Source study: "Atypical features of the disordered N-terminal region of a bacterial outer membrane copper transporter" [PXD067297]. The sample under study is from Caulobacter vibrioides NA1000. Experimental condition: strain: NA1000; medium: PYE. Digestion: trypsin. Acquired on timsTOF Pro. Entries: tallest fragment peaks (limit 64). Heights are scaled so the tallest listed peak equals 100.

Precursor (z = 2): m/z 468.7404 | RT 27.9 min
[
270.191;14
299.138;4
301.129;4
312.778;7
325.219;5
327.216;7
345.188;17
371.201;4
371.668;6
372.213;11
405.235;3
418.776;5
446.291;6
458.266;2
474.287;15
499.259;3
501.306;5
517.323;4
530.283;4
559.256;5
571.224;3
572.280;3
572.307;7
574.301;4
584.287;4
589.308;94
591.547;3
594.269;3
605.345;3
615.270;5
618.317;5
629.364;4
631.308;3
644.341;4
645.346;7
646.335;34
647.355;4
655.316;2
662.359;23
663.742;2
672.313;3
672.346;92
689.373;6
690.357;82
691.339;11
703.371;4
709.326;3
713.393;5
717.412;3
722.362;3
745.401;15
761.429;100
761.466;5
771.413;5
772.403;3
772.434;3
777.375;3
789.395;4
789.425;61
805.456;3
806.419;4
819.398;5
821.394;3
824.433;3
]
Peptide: RLGFDTVE
Chance of being right: 98%
Also possible: none
PTMs: none | Molecular formula: C41H65N11O14 | Calculated mass: 935.4712 Da | Mass error: -5.3 ppm | Intensity explained: 64% | Backbone bonds with an ion: 6 of 7 | Protein match: Old yellow enzyme (OYE)-family NADH:flavin oxidoreductase (CCNA_02213, A0A0H3C8H7) | Location: 157-164 | Species: Caulobacter vibrioides | Neutral mass: 935.466 Da
Fragment matches:
[
270.191;14 b2
299.138;4 none
301.129;4 none
312.778;7 none
325.219;5 none
327.216;7 b3
345.188;17 none
371.201;4 none
371.668;6 none
372.213;11 none
405.235;3 none
418.776;5 none
446.291;6 none
458.266;2 none
474.287;15 b4
499.259;3 none
501.306;5 none
517.323;4 none
530.283;4 none
559.256;5 none
571.224;3 none
572.280;3 b5-NH3
572.307;7 none
574.301;4 none
584.287;4 none
589.308;94 b5
591.547;3 none
594.269;3 none
605.345;3 none
615.270;5 none
618.317;5 none
629.364;4 none
631.308;3 none
644.341;4 none
645.346;7 none
646.335;34 none
647.355;4 none
655.316;2 none
662.359;23 a6
663.742;2 none
672.313;3 none
672.346;92 b6-H2O
689.373;6 none
690.357;82 b6
691.339;11 none
703.371;4 none
709.326;3 none
713.393;5 none
717.412;3 none
722.362;3 none
745.401;15 none
761.429;100 a7
761.466;5 none
771.413;5 b7-H2O
772.403;3 b7-NH3
772.434;3 none
777.375;3 none
789.395;4 none
789.425;61 b7
805.456;3 none
806.419;4 none
819.398;5 none
821.394;3 none
824.433;3 none
]